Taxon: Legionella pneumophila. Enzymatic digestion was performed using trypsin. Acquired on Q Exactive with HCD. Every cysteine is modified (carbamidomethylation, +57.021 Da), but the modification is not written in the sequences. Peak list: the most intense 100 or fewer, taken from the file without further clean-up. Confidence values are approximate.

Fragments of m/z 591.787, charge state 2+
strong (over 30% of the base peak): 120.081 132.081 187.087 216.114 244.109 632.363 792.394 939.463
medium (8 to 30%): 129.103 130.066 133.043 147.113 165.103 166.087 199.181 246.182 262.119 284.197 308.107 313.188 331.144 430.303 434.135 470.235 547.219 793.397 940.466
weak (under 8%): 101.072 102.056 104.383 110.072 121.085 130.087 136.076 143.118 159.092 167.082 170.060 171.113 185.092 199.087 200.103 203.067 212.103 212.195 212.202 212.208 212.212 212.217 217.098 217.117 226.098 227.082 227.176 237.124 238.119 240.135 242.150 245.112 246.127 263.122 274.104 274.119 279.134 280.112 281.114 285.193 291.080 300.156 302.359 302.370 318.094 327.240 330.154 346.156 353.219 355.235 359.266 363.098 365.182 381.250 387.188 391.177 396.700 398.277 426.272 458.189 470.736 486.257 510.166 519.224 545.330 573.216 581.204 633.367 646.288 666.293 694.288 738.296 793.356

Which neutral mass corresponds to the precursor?
The expression (m/z − 1.00728) × 2 evaluates to 1181.559 Da.

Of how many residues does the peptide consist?
Length: 10 residues.

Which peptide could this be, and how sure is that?
#1 GWFCSDALVK (99%)

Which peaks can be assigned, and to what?
| m/z | ion |
|---|---|
| 120.081 | immonium F |
| 121.085 | immonium F isotope |
| 129.103 | y1-H2O |
| 130.087 | y1-NH3 |
| 133.043 | immonium C(cam) |
| 147.113 | y1 |
| 159.092 | immonium W |
| 203.067 | SD internal |
| 216.114 | a2 |
| 217.117 | a2 isotope |
| 226.098 | b2-H2O |
| 244.109 | b2 |
| 245.112 | b2 isotope |
| 246.182 | y2 |
| 274.104 | SDA internal |
| 280.112 | FC-CO internal |
| 284.197 | ALV internal |
| 300.156 | DAL internal |
| 308.107 | FC internal |
| 359.266 | y3 |
| 363.098 | CSD internal |
| 387.188 | SDAL internal |
| 391.177 | b3 |
| 396.700 | y7++ |
| 430.303 | y4 |
| 434.135 | CSDA internal |
| 470.235 | y8++ |
| 470.736 | y8++ isotope |
| 510.166 | FCSD internal |
| 545.330 | y5 |
| 632.363 | y6 |
| 633.367 | y6 isotope |
| 792.394 | y7 |
| 793.397 | y7 isotope |
| 939.463 | y8 |
| 940.466 | y8 isotope |

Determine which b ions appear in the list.
b2 and b3.

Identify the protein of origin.
DUF945 domain-containing protein (JBK99_07375, A0A4V4P5E0), residues 62 to 71 (shared; other genes: 5).